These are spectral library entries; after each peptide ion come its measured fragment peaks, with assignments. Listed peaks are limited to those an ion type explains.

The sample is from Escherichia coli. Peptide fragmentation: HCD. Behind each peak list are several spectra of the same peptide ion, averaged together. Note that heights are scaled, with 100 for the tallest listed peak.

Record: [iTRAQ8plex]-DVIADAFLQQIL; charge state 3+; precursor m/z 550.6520
(420.239, 100.0) <b(1)>
(519.309, 92.1) <b(2)>
(101.072, 29.5) <Q immonium>
(632.395, 27.9) <b(3)>
(889.497, 25.7) <b(6)>
(818.459, 25.6) <b(5)>
(132.103, 22.2) <y(1)>
(242.152, 17.7) <LQ internal>
(491.315, 13.9) <a(2)>
(257.126, 13.2) <QQ internal>
(1036.565, 13.2) <b(7)>
(187.073, 10.0) <AD internal>
(258.109, 9.9) <ADA internal>
(334.143, 9.7) <DAF internal>
(370.211, 8.8) <LQQ internal>
(245.188, 7.2) <y(2)>
(233.166, 7.2) <FL-CO internal>
(300.158, 6.6) <IAD internal>
(214.157, 5.8) <LQ-CO internal>
(219.115, 5.2) <AF internal>
(703.437, 5.1) <b(4)>
(604.399, 4.8) <a(3)>
(261.162, 4.5) <FL internal>
(447.229, 4.0) <DAFL internal>
(355.237, 4.0) <y(3)-H2O>
(389.220, 3.7) <FLQ internal>
(405.178, 3.2) <ADAF internal>
(159.078, 3.2) <AD-CO internal>
(1008.572, 3.0) <a(7)>
(191.120, 3.0) <AF-CO internal>
Estimated probability: 99%

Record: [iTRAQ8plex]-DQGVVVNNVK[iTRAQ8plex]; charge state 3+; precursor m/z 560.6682
(451.319, 100.0) <y(1)>
(605.321, 79.6) <b(3)>
(704.391, 73.7) <b(4)>
(803.461, 42.8) <b(5)>
(420.240, 35.8) <b(1)>
(305.212, 33.3) <intact tag>
(676.394, 23.1) <a(4)>
(550.389, 20.3) <y(2)>
(101.072, 15.0) <Q immonium>
(548.297, 11.9) <b(2)>
(778.474, 8.3) <y(4)>
(664.432, 8.2) <y(3)>
(902.530, 8.1) <b(6)>
Estimated probability: 99%